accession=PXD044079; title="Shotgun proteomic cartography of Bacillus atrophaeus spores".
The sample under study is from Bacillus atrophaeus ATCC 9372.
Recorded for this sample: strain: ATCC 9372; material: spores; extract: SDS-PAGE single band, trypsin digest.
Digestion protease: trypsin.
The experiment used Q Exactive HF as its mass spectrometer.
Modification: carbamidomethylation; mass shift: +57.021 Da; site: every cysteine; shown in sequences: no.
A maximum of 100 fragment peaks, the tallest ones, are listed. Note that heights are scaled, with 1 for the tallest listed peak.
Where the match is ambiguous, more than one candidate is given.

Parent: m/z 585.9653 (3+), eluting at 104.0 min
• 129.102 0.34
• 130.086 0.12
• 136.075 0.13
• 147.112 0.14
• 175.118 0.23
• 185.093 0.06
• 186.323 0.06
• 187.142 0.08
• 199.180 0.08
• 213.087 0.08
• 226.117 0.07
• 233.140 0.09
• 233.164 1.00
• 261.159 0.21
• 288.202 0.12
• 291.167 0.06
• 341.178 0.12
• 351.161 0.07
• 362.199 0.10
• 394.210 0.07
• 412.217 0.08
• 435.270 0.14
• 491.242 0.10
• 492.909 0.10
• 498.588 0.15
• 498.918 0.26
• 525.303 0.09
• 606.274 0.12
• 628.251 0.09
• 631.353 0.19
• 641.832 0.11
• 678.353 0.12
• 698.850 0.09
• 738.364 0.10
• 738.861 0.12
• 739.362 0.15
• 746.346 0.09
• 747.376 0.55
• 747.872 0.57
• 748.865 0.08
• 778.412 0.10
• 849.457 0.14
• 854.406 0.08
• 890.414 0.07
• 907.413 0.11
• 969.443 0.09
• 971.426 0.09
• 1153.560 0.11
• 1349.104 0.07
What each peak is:
175.118	y1
631.353	b5
849.457	b7
435.270	y3
288.202	y2
678.353	y5
907.413	y7
ID: VLRFDFANDNEFIR
P(correct): 0.99
Mods: none | Monoisotopic mass: 1754.8740 Da | Precursor mass error: +0.0 ppm | Intensity explained: 14% | Bond coverage: 6 of 13 | From protein: non-specific serine/threonine protein kinase (BATR1942_05680, A0ABM5LW62) | Location: 41-54 | Stretches of unproven order: V1-D5, F6-A7, N8-D9, N10-E11